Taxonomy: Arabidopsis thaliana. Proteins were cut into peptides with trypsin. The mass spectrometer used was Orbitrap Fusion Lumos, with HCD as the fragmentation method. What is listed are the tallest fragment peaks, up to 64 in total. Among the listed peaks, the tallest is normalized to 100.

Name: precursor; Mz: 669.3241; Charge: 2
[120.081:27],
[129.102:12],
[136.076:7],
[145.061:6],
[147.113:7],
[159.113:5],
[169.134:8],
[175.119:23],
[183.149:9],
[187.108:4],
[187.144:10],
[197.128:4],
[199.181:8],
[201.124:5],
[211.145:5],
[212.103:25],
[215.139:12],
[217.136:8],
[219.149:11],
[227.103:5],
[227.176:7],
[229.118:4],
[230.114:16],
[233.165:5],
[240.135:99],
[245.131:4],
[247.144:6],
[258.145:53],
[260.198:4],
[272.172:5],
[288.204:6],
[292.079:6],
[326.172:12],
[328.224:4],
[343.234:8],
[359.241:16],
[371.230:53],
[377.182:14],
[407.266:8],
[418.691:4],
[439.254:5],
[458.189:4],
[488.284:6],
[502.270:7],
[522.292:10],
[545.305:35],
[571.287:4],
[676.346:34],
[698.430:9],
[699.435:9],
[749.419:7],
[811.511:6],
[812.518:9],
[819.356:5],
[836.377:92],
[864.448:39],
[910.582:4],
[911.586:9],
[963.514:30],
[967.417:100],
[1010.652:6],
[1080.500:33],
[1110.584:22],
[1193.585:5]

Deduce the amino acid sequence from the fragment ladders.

With a charge of 2+, the precursor at m/z 669.3241 amounts to 1336.634 Da as a neutral molecule.

y series, read from the C-terminus, beginning at water plus a proton (19.018):
y1 175.119: +156.101 = R
y2 288.204: +113.085 = L/I
y3 359.241: +71.037 = A
y4 488.284: +129.043 = E
y5 545.305: +57.021 = G
y6 676.346: +131.041 = M
y7 836.377: +160.031 = C(+57.02)
y8 967.417: +131.040 = M
y9 1080.500: +113.083 = L/I
y10 1193.585: +113.085 = L/I
Taking the last y ion from MH+ leaves 144.06 = a mass that would fit G + S

Here is the b series, read from the N-terminus and starting from a proton (1.007):
b? 145.061: +144.054 = a mass that would fit G + S
b? 258.145: +113.084 = L/I
b? 371.230: +113.085 = L/I
b? 502.270: +131.040 = M

Together the steps give {144.054}LLMC[Carbamidomethyl]MGEALR, with each open stretch written as its mass. Read L as L or I.

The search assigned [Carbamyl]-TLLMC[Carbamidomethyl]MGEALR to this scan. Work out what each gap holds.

144.054: [Carbamyl]-T, 144.053 by calculation
Its calculated mass is 1336.630 Da, and the precursor gives 1336.634.

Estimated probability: 90%
Assignments: 145.061 = b1, 175.119 = y1, 199.181 = int. LL-CO, 217.136 = int. LM-CO, 227.176 = int. LL, 240.135 = b2-H2O, 245.131 = int. LM, 258.145 = b2, 288.204 = y2, 292.079 = int. MC[Carbamidomethyl], 343.234 = a3, 359.241 = y3, 371.230 = b3, 418.691 = y7 2+, 488.284 = y4, 502.270 = b4, 545.305 = y5, 676.346 = y6, 819.356 = y7-NH3, 836.377 = y7, 967.417 = y8, 1080.500 = y9, 1193.585 = y10